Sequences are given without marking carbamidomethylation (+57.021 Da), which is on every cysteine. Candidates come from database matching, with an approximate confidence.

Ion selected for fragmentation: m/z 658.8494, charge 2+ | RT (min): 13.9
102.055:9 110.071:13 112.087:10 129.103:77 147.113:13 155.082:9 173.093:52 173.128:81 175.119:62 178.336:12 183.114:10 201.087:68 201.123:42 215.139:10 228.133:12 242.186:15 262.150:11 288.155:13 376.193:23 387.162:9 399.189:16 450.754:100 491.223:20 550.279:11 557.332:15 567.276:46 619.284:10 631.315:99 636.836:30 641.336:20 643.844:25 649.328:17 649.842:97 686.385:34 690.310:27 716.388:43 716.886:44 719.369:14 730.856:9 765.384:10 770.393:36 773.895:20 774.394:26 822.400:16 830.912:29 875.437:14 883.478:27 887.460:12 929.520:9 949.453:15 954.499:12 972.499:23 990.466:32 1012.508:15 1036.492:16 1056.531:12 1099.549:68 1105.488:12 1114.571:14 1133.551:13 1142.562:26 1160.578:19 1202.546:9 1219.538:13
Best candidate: SLSELRPNGTSR - 99%
Modifications: none; Chemical formula: C53H93N19O20; Intensity explained: 44%; Cleavages seen: 7 of 11; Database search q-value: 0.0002; Stretches of unproven order: S1-L2, L5-R6, P7-G9
Fragment assignments:
102.055: imm. E
112.087: imm. R-NH3
173.128: a2+
175.119: y1+
183.114: b2-H2O+
201.123: b2+
262.150: y2+
288.155: b3+
399.189: b4-H2O+
450.754: y8++
550.279: y10-NH3++
631.315: y6+
649.842: precursor-H2O++
686.385: b6+
770.393: y7-NH3+
883.478: y8-NH3+
954.499: b9+
1012.508: y9-NH3+
1099.549: y10-NH3+

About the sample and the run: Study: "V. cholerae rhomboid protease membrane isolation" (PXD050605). Material from Vibrio cholerae O1 biovar El Tor str. N16961 was analysed. Experimental condition: strain: N16961; material: membrane fraction; fraction: gel band 10. Cleaved with trypsin. Spectrometer: Orbitrap Fusion Lumos.